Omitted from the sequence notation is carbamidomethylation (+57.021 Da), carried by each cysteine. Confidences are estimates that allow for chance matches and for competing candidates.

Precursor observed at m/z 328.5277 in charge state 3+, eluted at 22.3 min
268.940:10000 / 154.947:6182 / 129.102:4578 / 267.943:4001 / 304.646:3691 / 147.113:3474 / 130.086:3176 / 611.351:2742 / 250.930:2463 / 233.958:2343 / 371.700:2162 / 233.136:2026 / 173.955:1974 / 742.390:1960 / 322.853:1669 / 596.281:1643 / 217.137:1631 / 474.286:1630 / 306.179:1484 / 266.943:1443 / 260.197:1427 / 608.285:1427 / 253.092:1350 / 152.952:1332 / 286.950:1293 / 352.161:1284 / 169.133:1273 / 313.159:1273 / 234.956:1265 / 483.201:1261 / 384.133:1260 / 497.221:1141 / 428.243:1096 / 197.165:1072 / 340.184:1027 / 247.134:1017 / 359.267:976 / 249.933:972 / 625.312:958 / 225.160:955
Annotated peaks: y1-H2O at 129.102; y1-NH3 at 130.086; y1 at 147.113; b2-NH3 at 225.160; b4-NH3++ at 247.134; y2 at 260.197; b5-NH3++ at 304.646; y5++ at 306.179; b5++ at 313.159; prec-NH3+++ at 322.853; int. HDV at 352.161; y3 at 359.267; y6++ at 371.700; int. MHD at 384.133; y7++ at 428.243; y4 at 474.286; int. MHDV at 483.201; int. IMHD at 497.221; b5-NH3 at 608.285; y5 at 611.351; b5 at 625.312; y6 at 742.390
Peptide call: KIMHDVIK (99%)
Modifications: none
Theoretical neutral mass: 982.5634 Da
Matched intensity: 48%
Backbone bonds with an ion: 7 of 7
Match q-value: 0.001
Protein: Syntaxin-binding protein 1 (STXBP1, P61764)
Position in protein: 13-20
Organism: Homo sapiens
Order not shown by the fragments: none

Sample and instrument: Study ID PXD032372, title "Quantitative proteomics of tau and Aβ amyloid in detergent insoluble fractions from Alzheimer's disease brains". Organism: Homo sapiens. Recorded for this sample: material: frontal cortex; clinical group: Alzheimer's disease. The sample was digested using Lys-N. Instrument used: Orbitrap Eclipse. Fragmentation used: HCD.